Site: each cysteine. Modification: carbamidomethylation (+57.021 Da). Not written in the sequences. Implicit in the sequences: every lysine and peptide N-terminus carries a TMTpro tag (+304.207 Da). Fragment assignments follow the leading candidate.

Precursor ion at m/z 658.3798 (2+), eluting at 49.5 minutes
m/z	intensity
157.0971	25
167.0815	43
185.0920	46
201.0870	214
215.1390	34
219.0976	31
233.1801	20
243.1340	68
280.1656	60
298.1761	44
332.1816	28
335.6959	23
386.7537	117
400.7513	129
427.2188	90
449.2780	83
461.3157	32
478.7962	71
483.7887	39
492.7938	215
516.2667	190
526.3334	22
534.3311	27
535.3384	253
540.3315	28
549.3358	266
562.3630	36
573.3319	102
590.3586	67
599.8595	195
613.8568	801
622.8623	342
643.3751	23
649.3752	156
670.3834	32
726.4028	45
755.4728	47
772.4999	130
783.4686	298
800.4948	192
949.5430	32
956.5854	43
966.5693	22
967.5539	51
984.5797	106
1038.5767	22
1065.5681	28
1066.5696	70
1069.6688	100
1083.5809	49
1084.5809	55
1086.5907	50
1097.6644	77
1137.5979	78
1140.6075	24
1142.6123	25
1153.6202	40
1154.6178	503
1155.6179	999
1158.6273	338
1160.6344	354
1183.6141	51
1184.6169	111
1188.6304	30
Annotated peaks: internal PS-28 at 157.0971; internal PS-18 at 167.0815; internal PS at 185.0920; y2-18 at 201.0870; internal LE-28 at 215.1390; y2 at 219.0976; internal LE at 243.1340; internal LPS-18 at 280.1656; internal LPS at 298.1761; y3 at 332.1816; b4(2+) at 400.7513; internal PSLE at 427.2188; b5(2+) at 449.2780; b1 at 461.3157; b6-18(2+) at 483.7887; b6(2+) at 492.7938; y5 at 516.2667; b7-18(2+) at 540.3315; b7(2+) at 549.3358; a2 at 562.3630; b2-17 at 573.3319; b2 at 590.3586; b8(2+) at 613.8568; precursor-18(2+) at 649.3752; b3-17 at 670.3834; y7 at 726.4028; a4 at 772.4999; b4-17 at 783.4686; b4 at 800.4948; a6 at 956.5854; b6-18 at 966.5693; b6-17 at 967.5539; b6 at 984.5797; a7 at 1069.6688; b7 at 1097.6644
Candidate peptides:
  REPLPSLEA 0.95
  REPIPSLEA 0.05
Mass alone cannot separate the I and L versions.
Mods: only the fixed ones; Mass error: -1.3 ppm; Bond coverage: 7 of 8; Neutral mass: 1314.745 Da; Termini: one end was not made by the enzyme; Residues whose order the peaks leave open: P3-L4

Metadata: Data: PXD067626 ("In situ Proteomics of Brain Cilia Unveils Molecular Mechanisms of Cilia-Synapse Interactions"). The material is from Mus musculus. Conditions of this sample: extract: streptavidin-enriched biotinylated proteins; fraction: fraction 3. Digested with trypsin. The spectra were recorded with HCD fragmentation.